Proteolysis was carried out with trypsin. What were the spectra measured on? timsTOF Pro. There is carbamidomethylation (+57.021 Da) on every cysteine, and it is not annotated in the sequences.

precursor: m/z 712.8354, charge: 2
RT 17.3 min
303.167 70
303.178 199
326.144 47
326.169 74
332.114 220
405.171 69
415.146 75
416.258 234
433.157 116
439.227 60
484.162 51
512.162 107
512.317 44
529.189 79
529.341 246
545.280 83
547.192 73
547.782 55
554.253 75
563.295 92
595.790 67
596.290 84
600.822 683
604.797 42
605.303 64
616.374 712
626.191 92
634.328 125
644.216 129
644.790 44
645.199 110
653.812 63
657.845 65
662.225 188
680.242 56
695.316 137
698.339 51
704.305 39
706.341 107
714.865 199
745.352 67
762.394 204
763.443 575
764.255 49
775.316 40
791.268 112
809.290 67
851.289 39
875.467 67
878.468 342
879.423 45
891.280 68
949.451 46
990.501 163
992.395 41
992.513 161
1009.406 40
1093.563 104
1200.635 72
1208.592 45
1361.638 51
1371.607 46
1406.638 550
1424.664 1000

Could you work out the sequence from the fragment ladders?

The precursor is at m/z 712.8354, its charge is 2+, and its neutral mass is 1423.656 Da.

y ions read from the C-terminal end; the starting point is water plus a proton (19.018):
y2 303.178: +284.160 = a gap that fits Q + R (order open)
y3 416.258: +113.080 = L/I
y4 529.341: +113.083 = L/I
y5 616.374: +87.033 = S
y6 763.443: +147.069 = F
y7 878.468: +115.025 = D
y8 992.513: +114.045 = N
y9 1093.563: +101.050 = T
y10 1208.592: +115.029 = D
Step from the last y ion to MH+: 216.07 = a gap that fits D + T, or E + S (order open)

In the b series, reading runs from the N-terminus and begins at a proton (1.007):
b 332.114: +331.107 = a stretch of undetermined residues
b 433.157: +101.043 = T
b 547.192: +114.035 = N
b 662.225: +115.033 = D
b 809.290: +147.065 = F
b 1009.406: +200.116 = a gap that fits L/I + S, or T + V (order open)
Delta mass, final b ion to full peptide (MH+ minus water): 397.25 = a stretch of undetermined residues

What the steps support is <gap 216.07>DTNDFSLL<gap 284.160>; they leave the rest open. L stands for leucine or isoleucine, which have the same mass.

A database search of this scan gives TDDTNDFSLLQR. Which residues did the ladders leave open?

- TD: calculated 216.075, observed 216.07
- QR: calculated 284.160, observed 284.160
The peptide's calculated mass is 1423.658 Da.

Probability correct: 0.99
Fragment assignments: 303.18 = y2 | 332.11 = b3 | 415.15 = b4-18 | 416.26 = y3 | 433.16 = b4 | 512.32 = y4-17 | 529.19 = b5-18 | 529.34 = y4 | 547.19 = b5 | 595.79 = y10-18^2 | 596.29 = y10-17^2 | 604.80 = y10^2 | 616.37 = y5 | 644.22 = b6-18 | 645.20 = b6-17 | 662.23 = b6 | 763.44 = y6 | 791.27 = b7-18 | 809.29 = b7 | 878.47 = y7 | 992.40 = b9-17 | 992.51 = y8 | 1009.41 = b9 | 1093.56 = y9 | 1208.59 = y10 | 1424.66 = prec